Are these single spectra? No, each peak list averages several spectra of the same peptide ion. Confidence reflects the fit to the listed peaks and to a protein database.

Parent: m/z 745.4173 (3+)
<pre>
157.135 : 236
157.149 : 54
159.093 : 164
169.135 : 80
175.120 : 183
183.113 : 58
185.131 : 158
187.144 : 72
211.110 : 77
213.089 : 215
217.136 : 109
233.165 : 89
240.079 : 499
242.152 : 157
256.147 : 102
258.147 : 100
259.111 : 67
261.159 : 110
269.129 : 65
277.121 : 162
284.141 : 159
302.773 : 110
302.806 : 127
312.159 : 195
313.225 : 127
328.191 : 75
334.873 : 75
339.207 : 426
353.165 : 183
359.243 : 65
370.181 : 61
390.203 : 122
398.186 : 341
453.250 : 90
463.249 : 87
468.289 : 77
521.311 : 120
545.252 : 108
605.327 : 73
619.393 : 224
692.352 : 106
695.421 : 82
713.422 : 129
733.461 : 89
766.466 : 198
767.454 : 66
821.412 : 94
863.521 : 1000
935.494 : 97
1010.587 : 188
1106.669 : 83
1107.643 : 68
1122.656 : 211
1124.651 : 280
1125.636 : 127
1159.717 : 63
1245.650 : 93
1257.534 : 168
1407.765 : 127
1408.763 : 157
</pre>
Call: ALGVTTGILPWN(deam)FPFFLIAR, very strong
Modifications: deamidation on N12; Chemical formula: C111H164N24O25; Calculated monoisotopic mass: 2233.2299 Da; Intensity explained: 36%; Source protein: Lactaldehyde dehydrogenase (aldA, P25553); Taxon: Escherichia coli
Annotated peaks: 863.521 -> y7, 157.135 -> a2, 619.393 -> y5, 766.466 -> y6, 1010.587 -> y8, 175.120 -> y1, 159.093 -> imm. W, 185.131 -> b2, 1408.763 -> y11, 242.152 -> b3, 713.422 -> b8, 1125.636 -> y9, 521.311 -> internal FFLI, 258.147 -> internal GVT, 695.421 -> b8-H2O, 359.243 -> y3

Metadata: Sample: Escherichia coli. Which fragmentation method? HCD.